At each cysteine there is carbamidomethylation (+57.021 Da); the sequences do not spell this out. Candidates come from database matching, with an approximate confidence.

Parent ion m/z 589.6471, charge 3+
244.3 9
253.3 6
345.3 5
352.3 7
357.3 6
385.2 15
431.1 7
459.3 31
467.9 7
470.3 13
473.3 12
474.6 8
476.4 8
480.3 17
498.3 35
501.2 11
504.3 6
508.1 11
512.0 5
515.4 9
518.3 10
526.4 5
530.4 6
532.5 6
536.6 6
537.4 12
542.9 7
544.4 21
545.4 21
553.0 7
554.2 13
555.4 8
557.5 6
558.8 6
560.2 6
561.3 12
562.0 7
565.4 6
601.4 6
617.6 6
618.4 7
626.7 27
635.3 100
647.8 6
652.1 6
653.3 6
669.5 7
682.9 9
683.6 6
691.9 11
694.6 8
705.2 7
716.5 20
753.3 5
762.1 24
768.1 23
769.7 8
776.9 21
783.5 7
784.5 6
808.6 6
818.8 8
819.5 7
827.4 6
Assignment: ITGLLPVNNEDQQTPK
Confidence: firm
PTMs: none
Chemical formula: C76H127N21O27
Calculated monoisotopic mass: 1765.9210 Da
Share of listed intensity explained: 40%
Backbone bonds with an ion: 10 of 15
From protein: Centriolar coiled-coil protein of 110 kDa (Ccp110, Q7TSH4)
Location: 142-157
Observed mass: 1765.919 Da
Identified fragments:
- 635.3: y11++
- 498.3: b5
- 768.1: y14-H2O++
- 776.9: y14++
- 716.5: y6
- 480.3: y8++ or b5-H2O
- 385.2: b4
- 537.4: y9++
- 473.3: y4
- 691.9: y12++
- 244.3: y2
- 694.6: b7
- 601.4: y5
- 808.6: b8
- 345.3: y3

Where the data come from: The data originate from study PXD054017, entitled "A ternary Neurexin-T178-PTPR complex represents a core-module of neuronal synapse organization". Species listed for the study: Mus musculus and Rattus norvegicus. Recorded for this sample: material: brain membrane fraction; treatment: affinity purification with anti-NRX3; method: Orbitrap Elite, CID top10. Digestion of the proteins employed trypsin. Expect fragment mass errors of up to 0.5 m/z.